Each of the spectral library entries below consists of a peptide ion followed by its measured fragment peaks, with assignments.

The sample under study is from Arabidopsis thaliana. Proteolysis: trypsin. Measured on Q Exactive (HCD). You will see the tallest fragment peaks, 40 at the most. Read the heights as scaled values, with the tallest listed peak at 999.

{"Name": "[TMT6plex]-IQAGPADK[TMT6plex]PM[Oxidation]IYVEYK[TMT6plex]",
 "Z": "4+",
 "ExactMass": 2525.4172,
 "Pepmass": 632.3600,
 "Mz": [110.071,120.080,136.075,181.097,226.726,230.169,245.094,248.179,321.193,343.251,355.159,376.273,471.312,539.335,542.345,599.369,606.373,620.376,620.876,634.359,668.379,697.431,710.419,710.924,711.427,713.364,735.388,742.420,742.915,753.968,767.452,767.968,785.468,799.464,830.411,881.499,882.483,930.521,1109.597,1136.606],
 "abundance": [142,167,712,94,280,911,379,217,122,186,116,696,216,433,134,511,94,566,999,753,464,147,124,158,159,129,101,106,331,97,371,103,150,150,138,138,301,95,112,109],
 "assignment": ["","","Imm-Y","","","tag ion","PM[Oxidation] internal","","","b1","","y1","b2","y2","b3","b4","","b8++","","","y3","","","","","","","b10++","","","b6","","","","","","b7","y5","",""]}
Conf.: firm

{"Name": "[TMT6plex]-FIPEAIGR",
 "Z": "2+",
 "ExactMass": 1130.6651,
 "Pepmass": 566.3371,
 "Mz": [110.071,112.086,115.086,116.070,120.080,136.075,158.091,172.107,175.118,188.159,215.113,226.713,227.102,230.169,232.139,248.179,298.138,328.195,345.222,349.242,377.236,383.227,411.221,416.260,462.325,490.320,625.328,642.354,688.422,716.414,755.437,759.461,787.451,900.538,902.504,956.521,957.536,973.539,974.543,977.551],
 "abundance": [149,151,59,108,98,77,234,91,633,83,278,214,145,863,118,99,336,110,71,309,999,101,164,529,227,875,188,889,96,571,308,112,597,99,270,61,107,336,804,655],
 "assignment": ["","Imm-R-NH3","","","Imm-F","","y1-NH3","","y1","","y2-NH3","","PE internal","tag ion","y2","","PEA internal","y3-NH3","y3","a1","b1","","IPEA internal","y4","a2","b2","y6-NH3","y6","a4","b4","y7","a5","b5","b6","","","","","",""]}
Conf.: firm

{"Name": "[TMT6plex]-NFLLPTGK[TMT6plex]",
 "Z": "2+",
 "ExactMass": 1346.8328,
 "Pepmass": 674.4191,
 "Mz": [110.070,120.080,136.075,159.092,173.149,175.119,175.156,186.152,188.159,226.081,226.725,230.169,248.179,316.217,344.211,376.275,433.295,463.285,474.267,491.279,517.281,534.342,576.368,587.355,603.369,604.363,613.385,630.386,631.395,642.372,665.912,689.454,717.446,744.478,857.563,1004.630,1118.672,1189.694,1190.713,1193.722],
 "abundance": [53,83,88,36,32,41,39,30,34,28,148,579,104,56,292,180,144,195,29,421,31,84,125,48,62,639,37,39,999,58,49,61,403,241,81,44,29,69,114,92],
 "assignment": ["","Imm-F","","","","","","","","","","tag ion","","a1","b1","y1","y2","a2","","b2","","y3","a3","","","b3","y4-H2O","","y4","","parent-NH3++","a4","b4","y5","y6","y7","","","",""]}
Conf.: firm

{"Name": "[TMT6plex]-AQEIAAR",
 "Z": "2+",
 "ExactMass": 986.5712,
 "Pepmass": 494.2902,
 "Mz": [110.071,112.087,114.066,115.086,116.070,136.074,143.081,158.092,175.118,188.159,226.727,229.128,230.169,246.155,248.179,258.107,273.210,279.655,300.165,301.206,317.191,329.145,371.192,429.264,430.273,462.233,485.281,530.310,558.306,643.394,671.388,687.375,714.432,742.425,758.413,812.425,813.446,815.439,829.449,830.450],
 "abundance": [117,157,115,124,103,63,45,346,999,79,106,204,437,54,131,58,155,46,125,213,70,44,58,242,314,78,57,198,981,104,549,159,47,510,196,72,244,125,344,895],
 "assignment": ["","Imm-R-NH3","","AA-CO internal","","","AA internal","y1-NH3","y1","","","y2-NH3","tag ion","y2","","QE internal","a1","","y3-NH3","b1","y3","","QEI internal","b2","y4","","parent-H2O++","a3","b3","a4","b4","y6","a5","b5","","","","","",""]}
Conf.: firm

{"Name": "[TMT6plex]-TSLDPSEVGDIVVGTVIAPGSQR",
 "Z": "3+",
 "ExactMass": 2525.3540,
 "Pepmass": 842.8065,
 "Mz": [167.084,175.122,226.726,230.174,240.140,258.150,272.129,296.129,339.211,406.730,471.251,480.255,527.263,529.789,531.345,544.293,585.263,615.330,646.372,648.364,728.416,748.367,812.448,827.491,830.458,928.524,929.541,941.490,959.504,967.553,968.544,985.562,1058.580,1066.622,1084.631,1183.713,1184.691,1230.629,1343.731,1344.707],
 "abundance": [62,159,273,182,114,71,227,89,62,65,262,100,212,185,91,461,109,302,999,65,631,91,128,130,133,116,70,63,779,80,63,503,90,87,284,127,98,703,121,65],
 "assignment": ["","y1","","tag ion","VGT-H2O internal","VGT internal","VGD internal","","IAPG internal","","","","y5-NH3","","b3","y5","PSEVGD internal","y6","b4","","y7","","b6-H2O","y8","b6","y9","y9 13C","b7-H2O","b7","y10-H2O","y10-NH3","y10","b8","y11-H2O","y11","y12","","b10","b11",""]}
Conf.: firm

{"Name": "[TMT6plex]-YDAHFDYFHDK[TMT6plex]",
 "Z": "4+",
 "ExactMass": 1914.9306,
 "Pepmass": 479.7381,
 "Mz": [110.071,120.080,136.075,175.118,181.108,199.107,209.103,226.727,227.102,230.169,248.180,251.102,257.139,263.103,285.132,314.683,344.683,358.680,365.236,376.274,388.218,393.230,414.290,426.164,432.214,436.274,489.727,491.301,508.258,527.259,543.329,551.297,557.263,571.258,579.294,600.795,601.302,628.359,671.396,716.355],
 "abundance": [999,268,178,19,25,27,44,69,26,189,171,26,21,35,30,168,66,105,24,223,24,35,20,20,19,19,320,279,342,25,23,42,49,23,234,22,25,99,27,37],
 "assignment": ["Imm-H","Imm-F","Imm-Y","","AH-CO internal","","AH internal","","","tag ion","","","HF-CO internal","FD internal","HF internal","y3++","","b4++","a1","y1","y4++","b1","","FDY internal","b5++","","b6++","y2","b2","y6++","","a3","","b7++","b3","y7++","y7++ 13C","y3","","b4"]}
Conf.: firm